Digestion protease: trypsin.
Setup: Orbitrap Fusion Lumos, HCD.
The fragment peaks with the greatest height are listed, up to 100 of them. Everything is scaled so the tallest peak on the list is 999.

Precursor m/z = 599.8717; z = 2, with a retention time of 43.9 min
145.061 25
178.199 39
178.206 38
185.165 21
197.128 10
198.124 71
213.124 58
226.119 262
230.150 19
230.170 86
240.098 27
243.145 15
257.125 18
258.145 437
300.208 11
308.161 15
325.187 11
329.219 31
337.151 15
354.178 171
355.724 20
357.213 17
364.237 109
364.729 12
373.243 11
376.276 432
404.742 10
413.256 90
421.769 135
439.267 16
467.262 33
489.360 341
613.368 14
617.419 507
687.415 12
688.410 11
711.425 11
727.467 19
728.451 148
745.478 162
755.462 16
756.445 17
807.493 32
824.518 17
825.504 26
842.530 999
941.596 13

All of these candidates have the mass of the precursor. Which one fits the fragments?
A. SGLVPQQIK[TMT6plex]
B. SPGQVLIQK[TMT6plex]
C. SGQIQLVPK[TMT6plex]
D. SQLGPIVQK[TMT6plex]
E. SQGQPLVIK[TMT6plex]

The answer is SGLVPQQIK[TMT6plex], option A.

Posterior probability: 99%
Peaks accounted for: 842.530 is y5 | 617.419 is y3 | 258.145 is b3 | 376.276 is y1 | 489.360 is y2 | 226.119 is PQ internal | 354.178 is PQQ internal | 745.478 is y4 | 728.451 is y4-NH3 | 421.769 is y5++ | 413.256 is y5-NH3++ | 230.170 is cleaved tag | 198.124 is PQ-CO internal | 467.262 is PQQI internal | 329.219 is a4 | 825.504 is y5-NH3 | 145.061 is b2 | 230.150 is a3 | 727.467 is y4-H2O | 257.125 is QQ internal | 357.213 is b4 | 941.596 is y6 | 364.729 is y4-NH3++ | 325.187 is VPQ internal | 373.243 is y4++ | 197.128 is VP internal